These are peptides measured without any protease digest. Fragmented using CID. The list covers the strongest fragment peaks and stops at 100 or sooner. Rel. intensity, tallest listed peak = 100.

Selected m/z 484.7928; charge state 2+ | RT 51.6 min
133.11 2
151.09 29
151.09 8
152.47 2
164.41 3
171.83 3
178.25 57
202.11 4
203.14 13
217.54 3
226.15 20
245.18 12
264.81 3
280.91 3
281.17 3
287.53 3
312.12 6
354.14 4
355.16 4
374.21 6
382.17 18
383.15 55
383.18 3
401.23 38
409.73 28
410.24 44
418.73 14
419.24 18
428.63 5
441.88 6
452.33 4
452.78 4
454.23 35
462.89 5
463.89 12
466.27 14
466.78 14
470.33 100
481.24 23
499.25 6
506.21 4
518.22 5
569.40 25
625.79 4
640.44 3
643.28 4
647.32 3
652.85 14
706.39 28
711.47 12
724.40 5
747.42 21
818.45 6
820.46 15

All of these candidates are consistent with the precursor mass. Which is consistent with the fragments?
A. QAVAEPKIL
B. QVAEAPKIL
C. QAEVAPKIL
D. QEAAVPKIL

The peptide is QEAAVPKIL (D).

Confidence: very high, 99%
Labelled peaks: 470.33: y4, 383.15: b4-NH3, 410.24: b8-H2O^2, 706.39: b7-H2O, 569.40: y5, 481.24: b5-H2O, 226.15: int. PK, 382.17: b4-H2O, 419.24: b8^2, 820.46: b8-NH3, 711.47: y7, 245.18: y2, 312.12: b3-NH3, 499.25: b5, 724.40: b7, 452.33: y4-H2O, 640.44: y6